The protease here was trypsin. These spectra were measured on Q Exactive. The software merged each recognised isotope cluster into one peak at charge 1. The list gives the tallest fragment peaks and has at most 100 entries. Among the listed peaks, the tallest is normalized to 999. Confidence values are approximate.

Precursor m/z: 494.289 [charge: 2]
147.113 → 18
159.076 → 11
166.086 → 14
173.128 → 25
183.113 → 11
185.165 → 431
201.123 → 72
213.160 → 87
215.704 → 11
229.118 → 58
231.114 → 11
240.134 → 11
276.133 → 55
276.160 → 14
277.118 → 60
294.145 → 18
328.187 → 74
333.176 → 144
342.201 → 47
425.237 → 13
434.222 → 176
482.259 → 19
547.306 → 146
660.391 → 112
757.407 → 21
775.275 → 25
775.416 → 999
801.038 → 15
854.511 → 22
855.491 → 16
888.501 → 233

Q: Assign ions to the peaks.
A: 147.113 is y1 +K, 333.176 is y3 +GE, 434.222 is y4 +T, 547.306 is y5 +L, 660.391 is y6 +L, 775.416 is y7 +D, 888.501 is y8 +I, 213.160 is b2 +VI, 328.187 is b3 +D, 757.407 is y7-H2O, 185.165 is a2, 159.076 is int. TG, 201.123 is int. ID-CO, 229.118 is int. ID, 342.201 is int. IDL

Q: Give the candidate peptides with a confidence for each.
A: VIDLLTGEK
Estimated probability: 99%

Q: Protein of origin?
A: Serine/threonine-protein kinase/endoribonuclease IRE1 (ERN1, O75460), residues 127 to 135.

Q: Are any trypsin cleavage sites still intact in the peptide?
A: No missed sites.

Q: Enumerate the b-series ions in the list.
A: b2 and b3.

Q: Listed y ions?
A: y1, y3, y4, y5, y6, y7 and y8.